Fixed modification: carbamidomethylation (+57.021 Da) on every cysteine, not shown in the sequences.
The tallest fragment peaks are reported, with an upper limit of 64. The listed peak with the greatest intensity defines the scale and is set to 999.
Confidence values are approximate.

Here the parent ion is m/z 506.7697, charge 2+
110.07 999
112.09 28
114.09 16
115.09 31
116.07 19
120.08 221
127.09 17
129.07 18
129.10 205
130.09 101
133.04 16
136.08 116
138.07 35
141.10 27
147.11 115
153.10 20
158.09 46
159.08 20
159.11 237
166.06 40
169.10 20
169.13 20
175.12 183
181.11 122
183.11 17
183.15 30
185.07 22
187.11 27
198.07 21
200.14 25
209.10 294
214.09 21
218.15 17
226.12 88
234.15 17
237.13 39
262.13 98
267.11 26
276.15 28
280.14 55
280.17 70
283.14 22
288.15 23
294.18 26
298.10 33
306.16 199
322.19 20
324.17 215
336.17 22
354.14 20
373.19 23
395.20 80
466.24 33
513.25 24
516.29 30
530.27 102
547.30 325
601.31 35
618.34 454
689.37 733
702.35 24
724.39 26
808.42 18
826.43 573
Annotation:
  110.07 immonium H
  112.09 immonium R-NH3
  120.08 immonium F
  158.09 y1-NH3
  159.11 a2
  169.10 b2-H2O
  175.12 y1
  181.11 internal HA-CO
  187.11 b2
  209.10 internal HA
  226.12 internal PQ
  237.13 internal VH
  280.14 internal HAA
  306.16 b3-H2O
  322.19 y2
  324.17 b3
  373.19 internal PQF
  395.20 b4
  466.24 b5
  530.27 y4-NH3
  547.30 y4
  601.31 y5-NH3
  618.34 y5
  689.37 y6
  826.43 y7
Candidate sequences:
  SVHAAPQFR (0.99)
Modifications: none
Molecular formula: C45H69N15O12
Calculated monoisotopic mass: 1011.5250 Da
Precursor error: -0.2 ppm
Bonds covered: 6 of 8
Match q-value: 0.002

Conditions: Species in the dataset: Spodoptera frugiperda and Trichoplusia ni. Sample conditions: strain: Sf21; material: cells; extract: tryptic peptides, high pH reversed-phase prefractionated; method: MaxQuant Andromeda peak list, HCD FTMS. Digestion protease: trypsin. Note that fragments of known charge are reported as if singly charged.